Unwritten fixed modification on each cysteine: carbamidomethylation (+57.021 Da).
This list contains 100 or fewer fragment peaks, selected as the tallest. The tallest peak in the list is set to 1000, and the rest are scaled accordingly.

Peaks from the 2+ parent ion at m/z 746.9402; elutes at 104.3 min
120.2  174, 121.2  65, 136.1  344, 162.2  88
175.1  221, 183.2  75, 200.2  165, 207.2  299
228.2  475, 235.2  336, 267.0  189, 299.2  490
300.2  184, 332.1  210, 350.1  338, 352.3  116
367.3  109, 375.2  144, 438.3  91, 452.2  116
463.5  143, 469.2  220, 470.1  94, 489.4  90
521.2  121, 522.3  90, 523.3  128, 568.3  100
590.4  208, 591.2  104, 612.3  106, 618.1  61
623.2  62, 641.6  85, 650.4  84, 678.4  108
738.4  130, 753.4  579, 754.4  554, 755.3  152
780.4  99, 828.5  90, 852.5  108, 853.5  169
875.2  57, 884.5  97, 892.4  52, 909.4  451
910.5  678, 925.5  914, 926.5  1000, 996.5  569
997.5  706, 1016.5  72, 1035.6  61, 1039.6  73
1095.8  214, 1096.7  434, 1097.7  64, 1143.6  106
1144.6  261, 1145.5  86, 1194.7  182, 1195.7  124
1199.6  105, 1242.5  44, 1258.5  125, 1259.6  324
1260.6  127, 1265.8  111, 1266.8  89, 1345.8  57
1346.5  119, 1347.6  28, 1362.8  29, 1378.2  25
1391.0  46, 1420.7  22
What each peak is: 489.4 = y4, 828.5 = y7, 925.5 = y8, 463.5 = y8^2, 1095.8 = y10, 1194.7 = y11, 1265.8 = y12, 228.2 = b2, 299.2 = b3, 568.3 = b6, 438.3 = b5-NH3, 200.2 = a2, 1195.7 = y11 M+1, 1266.8 = y12 M+1
Sequence: NLAVGLPPIEQLTK (almost certain, 99%)
Mods: none; Formula: C68H117N17O20; Calculated mass: 1491.8661 Da; Error: -0.2 ppm; Share of listed intensity explained: 21%; Bond coverage: 6 of 13; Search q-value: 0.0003; Taxon: Danio rerio

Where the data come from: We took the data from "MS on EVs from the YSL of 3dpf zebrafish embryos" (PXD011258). The specimen is from Danio rerio. Experimental condition: material: extracellular vesicles. The peptides come from proteins digested with trypsin. Measured on LTQ Orbitrap (HCD). The fragment scans are low resolution (about ±0.5 m/z).